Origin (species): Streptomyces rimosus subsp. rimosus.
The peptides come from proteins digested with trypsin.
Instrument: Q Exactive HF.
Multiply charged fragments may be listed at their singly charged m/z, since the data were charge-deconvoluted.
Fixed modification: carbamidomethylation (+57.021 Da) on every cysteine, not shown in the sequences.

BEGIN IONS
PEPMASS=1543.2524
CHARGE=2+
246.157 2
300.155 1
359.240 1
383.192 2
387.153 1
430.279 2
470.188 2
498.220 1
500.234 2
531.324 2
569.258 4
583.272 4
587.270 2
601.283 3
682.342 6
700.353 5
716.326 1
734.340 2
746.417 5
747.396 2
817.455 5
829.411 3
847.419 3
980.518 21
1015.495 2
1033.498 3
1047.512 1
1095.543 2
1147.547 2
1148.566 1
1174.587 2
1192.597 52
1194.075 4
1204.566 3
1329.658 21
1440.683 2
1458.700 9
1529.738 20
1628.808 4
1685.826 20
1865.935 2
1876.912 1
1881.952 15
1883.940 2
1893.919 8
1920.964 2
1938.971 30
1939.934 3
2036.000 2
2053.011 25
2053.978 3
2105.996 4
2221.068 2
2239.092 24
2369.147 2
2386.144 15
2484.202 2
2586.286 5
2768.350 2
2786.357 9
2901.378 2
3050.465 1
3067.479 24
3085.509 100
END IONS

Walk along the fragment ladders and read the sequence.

In neutral form, the 2+ precursor at m/z 1543.2524 has a mass of 3084.490 Da.

The y ions, taken from the C-terminus, build up from water plus a proton (19.018):
y2 246.157: +227.139 = a gap (could be A + R, or L/I + N, or Q + V, in either order)
y3 359.240: +113.083 = L/I
y4 430.279: +71.039 = A
y5 531.324: +101.045 = T
y 746.417: +215.093 = a gap (could be N + T, or Q + S, in either order)
y 817.455: +71.038 = A
y 980.518: +163.063 = Y
y 1095.543: +115.025 = D
y 1192.597: +97.054 = P
y 1329.658: +137.061 = H
y 1458.700: +129.042 = E
y 1529.738: +71.038 = A
y 1628.808: +99.070 = V
y 1685.826: +57.018 = G
y 1881.952: +196.126 = a gap (could be P + V, in either order)
y 1938.971: +57.019 = G
y 2053.011: +114.040 = N
y 2239.092: +186.081 = W
y 2386.144: +147.052 = F
y 2786.357: +400.213 = a gap that this step does not resolve
y 2901.378: +115.021 = D
From the last y ion up to MH+: 184.12 = a gap (could be A + L/I, in either order)

b ladder as read from the N-terminus, with a proton (1.007) as the base:
b 300.155: +299.148 = a gap (could be L/I + W, in either order)
b 500.234: +200.079 = a gap (could be A + E, in either order)
b 601.283: +101.049 = T
b 700.353: +99.070 = V
b 847.419: +147.066 = F
b 1033.498: +186.079 = W
b 1147.547: +114.049 = N
b 1204.566: +57.019 = G
b 1893.919: +689.353 = a gap that this step does not resolve
b 2105.996: +212.077 = a gap (could be D + P, in either order)

From these steps alone: [gap 184.12]D[gap 200.079]TVFWNG[gap 196.126]GVAEHPDYA[gap 215.093]TAL[gap 227.139]. L = Leu or Ile.

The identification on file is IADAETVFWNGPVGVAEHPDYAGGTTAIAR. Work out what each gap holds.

IA weighs 184.121, for the gap of 184.12.
AE weighs 200.080, for the gap of 200.079.
PV weighs 196.121, for the gap of 196.126.
GGT weighs 215.091, for the gap of 215.093.
AR weighs 227.138, for the gap of 227.139.
Calculated mass 3084.494 Da; observed 3084.490 Da.

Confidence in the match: 99%
Peak assignments:
3085.51 prec
1192.60 y12
1938.97 y20
2053.01 y21
2239.09 y22
980.52 y10
1329.66 y13
1529.74 y15
1685.83 y17
1881.95 y19
2386.14 y23
2786.36 y27
1458.70 y14
1893.92 b18
682.34 b7-H2O
817.46 y9
2586.29 y25
746.42 y8
700.35 b7
583.27 b6-H2O
1628.81 y16
2106.00 b20
847.42 b8
829.41 b8-H2O
601.28 b6
1204.57 b11
1033.50 b9
1440.68 b14-NH3
246.16 y2
2768.35 y27-H2O
1095.54 y11
2901.38 y28
2036.00 y21-NH3
1015.50 b9-H2O
531.32 y5
430.28 y4
2221.07 y22-H2O
2369.15 y23-NH3
500.23 b5
1174.59 y12-H2O
1920.96 y20-H2O
1147.55 b10
300.16 b3
387.15 ADAE internal
359.24 y3